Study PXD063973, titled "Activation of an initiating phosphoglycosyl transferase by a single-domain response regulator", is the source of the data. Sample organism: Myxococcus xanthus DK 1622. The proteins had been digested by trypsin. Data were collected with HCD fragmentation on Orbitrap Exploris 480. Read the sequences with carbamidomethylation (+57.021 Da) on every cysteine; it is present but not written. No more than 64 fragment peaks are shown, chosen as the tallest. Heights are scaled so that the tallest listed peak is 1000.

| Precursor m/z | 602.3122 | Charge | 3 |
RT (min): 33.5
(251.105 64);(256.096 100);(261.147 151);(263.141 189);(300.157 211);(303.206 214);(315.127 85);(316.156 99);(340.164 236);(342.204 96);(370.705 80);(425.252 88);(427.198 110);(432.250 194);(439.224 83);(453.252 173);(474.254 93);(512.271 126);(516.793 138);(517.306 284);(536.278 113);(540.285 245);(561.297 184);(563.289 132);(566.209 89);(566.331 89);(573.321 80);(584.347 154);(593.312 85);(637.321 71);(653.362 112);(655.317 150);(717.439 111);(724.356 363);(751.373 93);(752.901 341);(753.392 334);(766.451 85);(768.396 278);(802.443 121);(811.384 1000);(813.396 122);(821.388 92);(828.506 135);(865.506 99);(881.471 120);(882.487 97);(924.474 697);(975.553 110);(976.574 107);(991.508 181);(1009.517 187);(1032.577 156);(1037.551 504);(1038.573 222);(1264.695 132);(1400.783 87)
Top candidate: DISPQNILISYEGEVK (90%)
Elemental formula: C80H129N19O28; Theoretical neutral mass: 1803.9254 Da; Precursor error: -5.9 ppm; Explained intensity: 45%; Bond coverage: 9 of 15; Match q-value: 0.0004; From protein: Serine/threonine protein kinase (MXAN_6570, Q1CY31); Position in protein: 177-192; Species: Myxococcus xanthus; Measured neutral mass: 1803.915 Da
Fragment annotation: 316.16 b3 | 340.16 internal-PQN | 427.20 internal-SPQN | 432.25 y4 | 453.25 internal-PQNI | 561.30 y5 | 566.33 internal-PQNIL | 655.32 b6 | 724.36 y6 | 751.37 b7-NH3 | 768.40 b7 | 811.38 y7 | 881.47 b8 | 924.47 y8 | 976.57 b9-H2O | 1037.55 y9 | 1264.70 y11